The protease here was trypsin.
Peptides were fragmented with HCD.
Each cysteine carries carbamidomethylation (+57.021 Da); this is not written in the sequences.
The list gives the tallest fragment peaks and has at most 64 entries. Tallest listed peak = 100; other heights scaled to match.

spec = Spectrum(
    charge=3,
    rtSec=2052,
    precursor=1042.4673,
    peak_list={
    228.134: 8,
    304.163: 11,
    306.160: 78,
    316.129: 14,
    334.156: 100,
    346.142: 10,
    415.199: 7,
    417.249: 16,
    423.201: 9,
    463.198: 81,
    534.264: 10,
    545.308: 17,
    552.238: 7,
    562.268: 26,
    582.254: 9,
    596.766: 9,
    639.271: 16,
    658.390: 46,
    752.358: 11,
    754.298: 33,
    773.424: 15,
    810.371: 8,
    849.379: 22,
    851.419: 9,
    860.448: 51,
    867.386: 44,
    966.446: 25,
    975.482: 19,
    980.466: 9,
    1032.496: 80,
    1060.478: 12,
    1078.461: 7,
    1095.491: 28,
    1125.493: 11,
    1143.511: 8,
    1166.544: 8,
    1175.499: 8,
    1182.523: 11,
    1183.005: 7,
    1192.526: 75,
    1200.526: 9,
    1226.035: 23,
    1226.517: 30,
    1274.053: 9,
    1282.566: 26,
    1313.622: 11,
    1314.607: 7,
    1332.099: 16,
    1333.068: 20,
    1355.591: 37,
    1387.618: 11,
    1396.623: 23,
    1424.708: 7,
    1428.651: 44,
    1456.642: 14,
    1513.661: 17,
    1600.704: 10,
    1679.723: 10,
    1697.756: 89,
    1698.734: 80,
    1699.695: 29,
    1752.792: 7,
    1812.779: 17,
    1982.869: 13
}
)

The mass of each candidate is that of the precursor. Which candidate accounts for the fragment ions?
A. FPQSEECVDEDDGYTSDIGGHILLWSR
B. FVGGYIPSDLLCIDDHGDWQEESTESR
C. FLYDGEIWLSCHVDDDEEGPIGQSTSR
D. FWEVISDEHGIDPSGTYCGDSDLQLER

Which one? D, FWEVISDEHGIDPSGTYCGDSDLQLER. Counting the matched b and y ions gives 1 for A, 3 for B, 0 for C and 31 for D.

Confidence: confident, 99%
Assignments: 304.163 -> y2 | 306.160 -> a2 | 316.129 -> internal WE | 334.156 -> b2 | 415.199 -> internal WEV | 417.249 -> y3 | 423.201 -> internal HGID | 463.198 -> b3 | 545.308 -> y4 | 562.268 -> b4 | 596.766 -> y10(2+) | 658.390 -> y5 | 773.424 -> y6 | 849.379 -> y15(2+) | 860.448 -> y7 | 975.482 -> y8 | 1032.496 -> y9 | 1060.478 -> y19(2+) | 1125.493 -> b9-H2O | 1143.511 -> b9 | 1175.499 -> y10-NH3 | 1182.523 -> y21(2+) | 1192.526 -> y10 | 1200.526 -> b10 | 1226.035 -> y22(2+) | 1274.053 -> y23-NH3(2+) | 1282.566 -> y23(2+) | 1313.622 -> b11 | 1332.099 -> y24(2+) | 1355.591 -> y11 | 1387.618 -> y25-H2O(2+) | 1396.623 -> y25(2+) | 1428.651 -> b12 | 1456.642 -> y12 | 1513.661 -> y13 | 1600.704 -> y14 | 1679.723 -> y15-H2O | 1697.756 -> y15 | 1752.792 -> b16-H2O | 1812.779 -> y16 | 1982.869 -> y18